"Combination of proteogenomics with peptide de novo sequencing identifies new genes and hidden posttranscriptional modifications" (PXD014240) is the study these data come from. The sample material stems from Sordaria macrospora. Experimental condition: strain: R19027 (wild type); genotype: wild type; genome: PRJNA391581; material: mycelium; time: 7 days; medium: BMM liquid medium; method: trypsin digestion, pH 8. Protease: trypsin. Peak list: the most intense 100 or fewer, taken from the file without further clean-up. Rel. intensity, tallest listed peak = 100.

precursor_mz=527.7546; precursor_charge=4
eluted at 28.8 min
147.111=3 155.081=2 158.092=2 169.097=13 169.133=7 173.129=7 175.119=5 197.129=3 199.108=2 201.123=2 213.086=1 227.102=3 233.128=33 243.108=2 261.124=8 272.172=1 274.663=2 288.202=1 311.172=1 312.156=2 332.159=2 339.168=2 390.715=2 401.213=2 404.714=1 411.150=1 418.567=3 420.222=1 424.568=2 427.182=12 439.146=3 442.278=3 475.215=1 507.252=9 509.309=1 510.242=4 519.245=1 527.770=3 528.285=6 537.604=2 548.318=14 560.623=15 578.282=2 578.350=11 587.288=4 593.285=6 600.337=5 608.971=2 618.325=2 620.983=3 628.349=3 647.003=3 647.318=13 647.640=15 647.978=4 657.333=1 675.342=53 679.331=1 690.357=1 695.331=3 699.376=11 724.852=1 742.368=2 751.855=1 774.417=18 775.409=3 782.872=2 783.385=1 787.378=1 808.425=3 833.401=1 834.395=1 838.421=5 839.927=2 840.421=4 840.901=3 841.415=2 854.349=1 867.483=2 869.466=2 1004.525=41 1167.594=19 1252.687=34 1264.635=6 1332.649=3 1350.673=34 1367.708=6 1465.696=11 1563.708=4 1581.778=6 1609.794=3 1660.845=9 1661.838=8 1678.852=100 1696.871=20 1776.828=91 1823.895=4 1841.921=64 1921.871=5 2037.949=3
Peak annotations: 175.12 (y_1), 420.22 (y_4), 507.25 (y_5), 578.28 (y_6), 675.34 (y_7), 1350.67 (y_12), 1465.70 (y_13), 1776.83 (y_16), 647.32 (y_17³⁺), 169.10 (b_2), 332.16 (b_3), 158.09 (y_1-NH3), 657.33 (y_7-H2O), 1252.69 (y_12-H3PO4), 1332.65 (y_12-H2O), 1367.71 (y_13-H3PO4), 1563.71 (y_14-NH3), 1581.78 (y_15-H3PO4), 1678.85 (y_16-H3PO4), 839.93 (y_16-H3PO4²⁺), 1841.92 (y_17-H3PO4), 1921.87 (y_17-H2O), 169.13 (PV-CO internal), 197.13 (PV internal), 233.13 (PY-CO internal), 261.12 (PY internal), 312.16 (PVD internal), 427.18 (PVDD internal), 475.22 (YPVD internal), 840.42 (y_16-H3PO4²⁺ iso1)
Potential peptides: {"APYPVDDVRRPS(+79.97)PASSTGR": "high, 90%"}
Chemical formula: C86H139N28O32P | Intensity explained: 62% | Backbone bonds with an ion: 9 of 18 | Source protein: Putative signalling cascade component (pro40, Q6KCN9) | Position in protein: 119-137 | Organism: Sordaria macrospora | Neutral mass: 2106.989 Da | Order taken from the database: A1-P2, P4-D6, V8-S12, S16-G18